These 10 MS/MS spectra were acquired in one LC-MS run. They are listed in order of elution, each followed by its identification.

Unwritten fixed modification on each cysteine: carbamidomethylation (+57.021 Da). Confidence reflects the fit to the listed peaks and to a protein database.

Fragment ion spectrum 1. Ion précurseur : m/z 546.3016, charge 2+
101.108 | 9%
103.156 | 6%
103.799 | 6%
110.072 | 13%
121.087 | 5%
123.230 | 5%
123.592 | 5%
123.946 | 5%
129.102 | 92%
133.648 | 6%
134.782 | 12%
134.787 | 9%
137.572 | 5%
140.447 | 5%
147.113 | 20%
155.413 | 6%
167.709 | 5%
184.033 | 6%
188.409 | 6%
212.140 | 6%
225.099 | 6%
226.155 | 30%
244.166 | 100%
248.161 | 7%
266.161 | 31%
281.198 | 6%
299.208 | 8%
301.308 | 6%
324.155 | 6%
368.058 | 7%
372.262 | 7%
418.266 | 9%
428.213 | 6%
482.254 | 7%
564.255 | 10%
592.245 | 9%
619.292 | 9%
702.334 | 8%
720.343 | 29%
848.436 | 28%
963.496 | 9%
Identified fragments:
y2 244.166
y1-H2O 129.102
internal HK 266.161
y2-H2O 226.155
b6 720.343
b7 848.436
y1 147.113
imm H 110.072
y8 963.496
a1 101.108
b6-H2O 702.334
y8 2+ 482.254
y3 372.262
b4-H2O 428.213
internal SH 225.099
b2-H2O 212.140
ID: KTESHHKPK (prob. 99%)
Calculated monoisotopic mass: 1090.5883 Da
Matched intensity: 70%

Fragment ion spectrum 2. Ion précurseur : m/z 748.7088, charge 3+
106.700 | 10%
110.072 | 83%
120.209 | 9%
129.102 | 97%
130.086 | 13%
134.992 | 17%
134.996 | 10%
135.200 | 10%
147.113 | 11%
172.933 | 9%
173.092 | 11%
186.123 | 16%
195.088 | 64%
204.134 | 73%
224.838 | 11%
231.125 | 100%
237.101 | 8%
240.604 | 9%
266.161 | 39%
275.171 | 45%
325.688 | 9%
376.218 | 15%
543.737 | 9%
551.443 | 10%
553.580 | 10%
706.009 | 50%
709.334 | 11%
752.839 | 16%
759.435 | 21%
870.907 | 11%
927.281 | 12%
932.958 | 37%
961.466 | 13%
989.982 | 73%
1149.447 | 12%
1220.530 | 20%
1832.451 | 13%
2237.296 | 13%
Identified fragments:
y1-H2O 129.102
imm H 110.072
y20 2+ 989.982
y2 204.134
internal HG 195.088
y21 3+ 706.009
y3 275.171
b2 266.161
y18 2+ 932.958
y8 759.435
y2-H2O 186.123
y4 376.218
y19 2+ 961.466
y1-NH3 130.086
internal TA 173.092
y1 147.113
ID: KHGGPADEERHVGDLGNVTAGK (prob. 90%)
Calculated monoisotopic mass: 2243.1043 Da
Matched intensity: 66%
Species: Mus musculus

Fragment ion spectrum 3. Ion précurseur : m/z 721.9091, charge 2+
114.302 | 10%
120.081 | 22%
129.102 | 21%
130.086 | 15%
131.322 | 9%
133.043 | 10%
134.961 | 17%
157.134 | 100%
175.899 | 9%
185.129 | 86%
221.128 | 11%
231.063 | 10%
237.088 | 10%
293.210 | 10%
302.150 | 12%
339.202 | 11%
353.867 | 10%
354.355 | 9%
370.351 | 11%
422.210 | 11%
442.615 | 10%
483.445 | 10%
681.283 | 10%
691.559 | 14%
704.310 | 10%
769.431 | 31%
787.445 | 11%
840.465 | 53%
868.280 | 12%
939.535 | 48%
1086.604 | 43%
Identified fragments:
a2 157.134
b2 185.129
y7 840.465
y8 939.535
y9 1086.604
y6 769.431
imm F 120.081
y1-H2O 129.102
y1-NH3 130.086
b4-H2O 339.202
ID: ALATFVAHRELSK (prob. 90%)
Calculated monoisotopic mass: 1441.8041 Da
Matched intensity: 65%
Species: Mus musculus

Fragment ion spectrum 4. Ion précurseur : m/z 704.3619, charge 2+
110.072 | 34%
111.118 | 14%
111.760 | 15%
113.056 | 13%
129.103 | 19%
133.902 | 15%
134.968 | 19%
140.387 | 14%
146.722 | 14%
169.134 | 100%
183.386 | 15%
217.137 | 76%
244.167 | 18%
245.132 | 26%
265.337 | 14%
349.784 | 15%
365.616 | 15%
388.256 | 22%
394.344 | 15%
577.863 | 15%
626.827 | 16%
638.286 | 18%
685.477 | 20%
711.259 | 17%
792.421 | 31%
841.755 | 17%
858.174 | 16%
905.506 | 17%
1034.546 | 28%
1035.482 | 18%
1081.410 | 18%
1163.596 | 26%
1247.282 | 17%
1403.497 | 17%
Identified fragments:
a2 217.137
y7 792.421
y9 1034.546
b2 245.132
y10 1163.596
y1-H2O 129.103
y8 905.506
ID: LMEELESVRSSK (prob. 90%)
Calculated monoisotopic mass: 1406.7075 Da
Matched intensity: 29%
Species: Mus musculus

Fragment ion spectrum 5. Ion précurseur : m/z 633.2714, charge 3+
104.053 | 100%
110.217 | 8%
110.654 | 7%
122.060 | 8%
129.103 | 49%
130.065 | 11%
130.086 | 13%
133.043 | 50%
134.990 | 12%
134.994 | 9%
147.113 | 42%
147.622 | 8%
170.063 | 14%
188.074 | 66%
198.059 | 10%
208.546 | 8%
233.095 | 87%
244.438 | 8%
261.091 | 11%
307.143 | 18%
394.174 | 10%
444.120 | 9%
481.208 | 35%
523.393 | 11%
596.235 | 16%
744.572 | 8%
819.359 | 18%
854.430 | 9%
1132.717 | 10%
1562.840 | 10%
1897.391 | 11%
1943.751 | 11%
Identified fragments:
imm M 104.053
a2 233.095
imm C(cam) 133.043
y1-H2O 129.103
y1 147.113
y4 481.208
y2 307.143
y14 2+ 819.359
y5 596.235
y1-NH3 130.086
b2 261.091
y3 394.174
ID: MEGSCPARWNIDSSCK (prob. 90%)
Calculated monoisotopic mass: 1896.7917 Da
Matched intensity: 65%
Species: Mus musculus

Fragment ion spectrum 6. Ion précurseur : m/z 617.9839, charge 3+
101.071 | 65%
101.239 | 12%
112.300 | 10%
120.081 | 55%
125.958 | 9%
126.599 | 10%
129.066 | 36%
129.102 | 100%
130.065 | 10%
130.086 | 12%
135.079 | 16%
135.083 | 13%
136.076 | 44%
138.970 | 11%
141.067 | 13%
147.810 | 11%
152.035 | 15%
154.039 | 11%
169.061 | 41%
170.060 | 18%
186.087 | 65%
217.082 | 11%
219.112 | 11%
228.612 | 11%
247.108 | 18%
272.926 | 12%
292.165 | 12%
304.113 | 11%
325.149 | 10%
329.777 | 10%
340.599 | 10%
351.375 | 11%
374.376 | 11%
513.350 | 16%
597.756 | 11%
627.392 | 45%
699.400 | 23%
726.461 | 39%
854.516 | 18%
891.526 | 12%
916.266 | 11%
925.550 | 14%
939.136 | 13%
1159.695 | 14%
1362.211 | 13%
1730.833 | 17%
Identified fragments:
y1-H2O 129.102
b2 186.087
imm Q 101.071
imm F 120.081
y5 627.392
imm Y 136.076
b2-NH3 169.061
y6 726.461
y7 854.516
y4 513.350
y8 925.550
y1-NH3 130.086
internal TDS 304.113
ID: GQQYTDSFAQVNPLRK (prob. 90%)
Calculated monoisotopic mass: 1850.9275 Da
Matched intensity: 55%

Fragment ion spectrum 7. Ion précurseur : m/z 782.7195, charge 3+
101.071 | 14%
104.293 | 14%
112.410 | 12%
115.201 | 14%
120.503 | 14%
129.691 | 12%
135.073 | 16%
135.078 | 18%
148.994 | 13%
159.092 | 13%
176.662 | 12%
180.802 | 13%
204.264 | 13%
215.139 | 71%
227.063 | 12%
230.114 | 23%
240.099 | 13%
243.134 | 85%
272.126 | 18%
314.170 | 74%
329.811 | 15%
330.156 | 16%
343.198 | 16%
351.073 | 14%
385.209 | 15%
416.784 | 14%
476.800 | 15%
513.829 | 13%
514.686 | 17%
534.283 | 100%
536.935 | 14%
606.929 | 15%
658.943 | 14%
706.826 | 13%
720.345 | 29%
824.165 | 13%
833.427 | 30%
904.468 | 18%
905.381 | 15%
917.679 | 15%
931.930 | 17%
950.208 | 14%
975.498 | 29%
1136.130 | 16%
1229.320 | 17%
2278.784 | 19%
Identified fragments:
y4 534.283
b2 243.134
b3 314.170
a2 215.139
y7 833.427
y6 720.345
y9 975.498
internal TQ 230.114
internal EAA 272.126
y8 904.468
y17 2+ 931.930
internal AAVT 343.198
b4 385.209
imm Q 101.071
ID: LEAAVTQSEQQGEAALADARCK (prob. 90%)
Calculated monoisotopic mass: 2345.1281 Da
Matched intensity: 54%

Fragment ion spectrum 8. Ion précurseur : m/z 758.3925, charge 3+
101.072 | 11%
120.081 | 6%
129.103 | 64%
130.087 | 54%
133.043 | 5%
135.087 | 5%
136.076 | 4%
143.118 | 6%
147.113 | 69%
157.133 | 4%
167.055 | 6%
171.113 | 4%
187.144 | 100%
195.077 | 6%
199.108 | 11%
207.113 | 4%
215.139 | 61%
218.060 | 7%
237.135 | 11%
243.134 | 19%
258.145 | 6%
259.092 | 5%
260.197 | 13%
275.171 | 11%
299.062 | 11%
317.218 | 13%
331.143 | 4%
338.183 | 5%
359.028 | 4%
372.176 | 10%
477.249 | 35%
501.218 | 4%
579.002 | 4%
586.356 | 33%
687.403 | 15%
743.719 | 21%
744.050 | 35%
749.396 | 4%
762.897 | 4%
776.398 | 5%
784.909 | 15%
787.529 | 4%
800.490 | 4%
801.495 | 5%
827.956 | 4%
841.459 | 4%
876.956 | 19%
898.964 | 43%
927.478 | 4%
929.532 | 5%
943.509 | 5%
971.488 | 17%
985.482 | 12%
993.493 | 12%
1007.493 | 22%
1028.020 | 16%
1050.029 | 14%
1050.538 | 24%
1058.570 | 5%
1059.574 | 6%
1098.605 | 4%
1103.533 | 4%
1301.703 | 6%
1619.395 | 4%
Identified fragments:
y1 147.113
y1-H2O 129.103
y1-NH3 130.087
b17 2+ 898.964
y4 477.249
b19 2+ 1007.493
b15 2+ 784.909
y2 260.197
y3 317.218
b2 199.108
imm F 120.081
imm C(cam) 133.043
b3-NH3 338.183
y7 776.398
a2 171.113
b14 2+ 749.396
internal CGL 331.143
b16 2+ 841.459
ID: TPRVFNAGGAPRICALDCGLK (prob. 90%)
Calculated monoisotopic mass: 2272.1569 Da
Matched intensity: 39%
Species: Mus musculus

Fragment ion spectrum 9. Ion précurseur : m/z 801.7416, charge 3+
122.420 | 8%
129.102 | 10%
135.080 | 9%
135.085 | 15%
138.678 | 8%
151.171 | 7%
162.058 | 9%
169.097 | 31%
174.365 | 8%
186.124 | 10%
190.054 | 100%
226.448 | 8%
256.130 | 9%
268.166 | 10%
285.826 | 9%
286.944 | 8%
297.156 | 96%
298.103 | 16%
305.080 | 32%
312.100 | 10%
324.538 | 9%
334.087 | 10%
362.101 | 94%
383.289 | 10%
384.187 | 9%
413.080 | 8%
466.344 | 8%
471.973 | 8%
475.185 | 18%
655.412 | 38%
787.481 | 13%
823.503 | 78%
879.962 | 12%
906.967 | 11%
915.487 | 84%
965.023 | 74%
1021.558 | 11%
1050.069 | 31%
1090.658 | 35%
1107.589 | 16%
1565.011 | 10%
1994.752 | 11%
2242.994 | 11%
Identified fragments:
b1 190.054
b3 362.101
y15 2+ 915.487
y16 2+ 965.023
b2 305.080
y18 2+ 1050.069
b4 475.185
b3-CH4SO 298.103
y19 2+ 1107.589
y14 2+ 879.962
y15-NH3 2+ 906.967
y17 2+ 1021.558
y1-H2O 129.102
a1 162.058
ID: (ac)-M(ox)DGLVAQCSARLLQQEREIK (prob. 90%)
Calculated monoisotopic mass: 2402.2046 Da
Matched intensity: 51%
Species: Mus musculus

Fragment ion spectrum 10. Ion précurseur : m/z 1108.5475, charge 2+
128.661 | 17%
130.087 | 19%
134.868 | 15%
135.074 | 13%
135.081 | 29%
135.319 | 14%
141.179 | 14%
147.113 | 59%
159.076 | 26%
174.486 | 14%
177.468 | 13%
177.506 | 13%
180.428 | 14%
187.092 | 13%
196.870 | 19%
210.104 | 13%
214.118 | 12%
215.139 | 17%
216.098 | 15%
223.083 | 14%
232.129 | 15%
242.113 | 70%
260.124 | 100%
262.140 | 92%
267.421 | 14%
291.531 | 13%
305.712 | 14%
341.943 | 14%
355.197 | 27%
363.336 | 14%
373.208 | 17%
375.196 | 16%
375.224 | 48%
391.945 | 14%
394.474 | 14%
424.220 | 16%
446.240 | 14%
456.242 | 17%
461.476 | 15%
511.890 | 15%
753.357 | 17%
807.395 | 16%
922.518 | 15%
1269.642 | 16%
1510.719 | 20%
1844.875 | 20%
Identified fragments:
b3 260.124
y2 262.140
b3-H2O 242.113
y1 147.113
y3 375.224
b4-H2O 355.197
b2 159.076
y12-NH3 1510.719
y1-NH3 130.087
b4 373.208
b5-H2O 456.242
internal TL 215.139
internal TN 216.098
y7 922.518
a3 232.129
ID: TGTLTTNQMSVCRMFILDK (prob. 90%)
Calculated monoisotopic mass: 2215.0799 Da
Matched intensity: 54%
Species: Mus musculus

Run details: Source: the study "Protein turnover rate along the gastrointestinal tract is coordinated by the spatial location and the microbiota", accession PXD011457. The sample is from Mus musculus. Conditions of this sample: fraction: SAX fraction pH 11. Protease used: trypsin. Spectra were acquired by HCD fragmentation.